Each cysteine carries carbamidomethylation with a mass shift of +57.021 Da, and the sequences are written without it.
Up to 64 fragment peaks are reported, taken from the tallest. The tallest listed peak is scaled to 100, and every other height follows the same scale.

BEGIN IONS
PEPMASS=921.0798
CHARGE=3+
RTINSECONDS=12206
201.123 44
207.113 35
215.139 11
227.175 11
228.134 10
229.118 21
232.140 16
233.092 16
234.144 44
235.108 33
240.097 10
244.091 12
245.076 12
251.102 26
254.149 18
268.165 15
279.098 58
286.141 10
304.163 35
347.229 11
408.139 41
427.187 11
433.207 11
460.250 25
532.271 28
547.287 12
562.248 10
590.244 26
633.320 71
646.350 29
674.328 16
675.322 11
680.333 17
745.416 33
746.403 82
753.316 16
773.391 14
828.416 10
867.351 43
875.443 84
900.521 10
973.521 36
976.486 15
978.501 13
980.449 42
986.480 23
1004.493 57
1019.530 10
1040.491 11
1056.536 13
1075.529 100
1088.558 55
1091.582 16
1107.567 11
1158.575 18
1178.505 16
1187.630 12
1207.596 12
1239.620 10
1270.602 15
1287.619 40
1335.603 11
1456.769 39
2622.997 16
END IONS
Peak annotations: y9 1075.53, y7 875.44, y6 746.40, y5 633.32, b2 279.10, y8 1004.49, b3 408.14, y2 304.16, y4 532.27, a2 251.10, y8-H2O 986.48, y11 1335.60, y3 433.21, int VDA 286.14
Putative IDs:
  YDEMVDAM(+15.99)KEVVEMAEELTVEER	possible, 50%
  YDEMVDAMKEVVEM(+15.99)AEELTVEER	unlikely, 25%
  YDEM(+15.99)VDAMKEVVEMAEELTVEER	unlikely, 25%
The peaks do not settle the modification site.
Taxon: Schistosoma mansoni | Measured neutral mass: 2760.218 Da

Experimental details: Derived from Schistosoma mansoni. Recorded for this sample: material: male head; time: adult, 45 days after mouse infection; sex: male. Digest: trypsin.